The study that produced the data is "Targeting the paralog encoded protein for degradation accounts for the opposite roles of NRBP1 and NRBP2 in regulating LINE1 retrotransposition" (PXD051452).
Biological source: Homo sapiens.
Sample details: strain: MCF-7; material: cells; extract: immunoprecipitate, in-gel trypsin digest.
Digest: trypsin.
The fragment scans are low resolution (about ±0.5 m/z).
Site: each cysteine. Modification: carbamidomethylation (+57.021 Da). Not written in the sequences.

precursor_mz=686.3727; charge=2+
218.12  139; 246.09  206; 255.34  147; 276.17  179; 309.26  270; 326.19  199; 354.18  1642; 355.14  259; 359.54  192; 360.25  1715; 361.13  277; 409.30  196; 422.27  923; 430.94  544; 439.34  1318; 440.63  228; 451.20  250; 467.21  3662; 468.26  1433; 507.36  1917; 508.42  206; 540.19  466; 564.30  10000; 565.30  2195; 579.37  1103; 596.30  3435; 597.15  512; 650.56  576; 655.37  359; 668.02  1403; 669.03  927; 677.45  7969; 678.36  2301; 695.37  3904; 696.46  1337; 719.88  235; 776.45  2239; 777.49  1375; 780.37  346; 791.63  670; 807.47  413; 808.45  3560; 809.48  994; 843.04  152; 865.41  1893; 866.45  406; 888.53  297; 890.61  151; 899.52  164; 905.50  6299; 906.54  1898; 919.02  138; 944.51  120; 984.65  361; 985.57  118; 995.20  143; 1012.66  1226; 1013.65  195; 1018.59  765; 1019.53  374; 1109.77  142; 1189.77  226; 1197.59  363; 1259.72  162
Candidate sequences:
1) [Delta:H(2)C(2)]-VGGNIEVLGFNAR (90%)
PTMs: an acetaldehyde adduct on the N-terminus | Precursor mass error: +0.1 ppm | Explained intensity: 74% | Backbone bonds with an ion: 10 of 12 | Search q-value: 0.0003 | Residues whose order the peaks leave open: V1-G2, G3-N4
Ions assigned:
y2	246.09
b4	354.18
b4 13C	355.14
y3	360.25
y3 13C	361.13
a5	439.34
b5	467.21
b5 13C	468.26
y4	507.36
y4 13C	508.42
y5	564.30
y5 13C	565.30
b6-NH3	579.37
b6	596.30
b6 13C	597.15
b7	695.37
b7 13C	696.46
y7	776.45
y7 13C	777.49
a8	780.37
b8	808.45
b8 13C	809.48
b9	865.41
b9 13C	866.45
y8-NH3	888.53
y8	905.50
y8 13C	906.54
a10	984.65
b10	1012.66
b10 13C	1013.65
y9	1018.59
y9 13C	1019.53
y11	1189.77
b12	1197.59